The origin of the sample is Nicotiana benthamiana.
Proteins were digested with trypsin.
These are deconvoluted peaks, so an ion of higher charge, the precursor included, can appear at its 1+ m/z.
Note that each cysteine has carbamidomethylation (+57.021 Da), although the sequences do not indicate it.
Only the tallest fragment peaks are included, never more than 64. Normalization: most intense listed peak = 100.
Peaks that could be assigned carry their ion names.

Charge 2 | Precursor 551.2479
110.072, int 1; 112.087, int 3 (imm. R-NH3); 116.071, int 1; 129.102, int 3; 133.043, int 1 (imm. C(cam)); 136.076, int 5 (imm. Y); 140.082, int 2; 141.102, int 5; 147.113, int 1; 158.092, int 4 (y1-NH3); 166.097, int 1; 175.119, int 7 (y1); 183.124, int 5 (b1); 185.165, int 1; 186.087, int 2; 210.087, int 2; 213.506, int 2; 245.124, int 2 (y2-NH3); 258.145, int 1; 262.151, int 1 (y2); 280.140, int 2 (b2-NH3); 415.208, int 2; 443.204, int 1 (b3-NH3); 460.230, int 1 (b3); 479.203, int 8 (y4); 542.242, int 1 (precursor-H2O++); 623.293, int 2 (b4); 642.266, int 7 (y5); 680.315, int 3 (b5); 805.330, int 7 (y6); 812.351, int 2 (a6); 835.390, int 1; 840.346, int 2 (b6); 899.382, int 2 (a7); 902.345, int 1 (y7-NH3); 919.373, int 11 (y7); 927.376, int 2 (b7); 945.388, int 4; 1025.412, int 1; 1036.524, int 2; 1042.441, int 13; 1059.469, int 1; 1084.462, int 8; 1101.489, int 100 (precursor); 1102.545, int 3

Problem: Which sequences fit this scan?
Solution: [Delta:H(2)C(2)]-RNYYGCSR (very likely, 90%)

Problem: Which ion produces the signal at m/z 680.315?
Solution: The ion b5 gives the peak at m/z 680.315; it corresponds to the first 5 residues (RNYYG), charge 1+.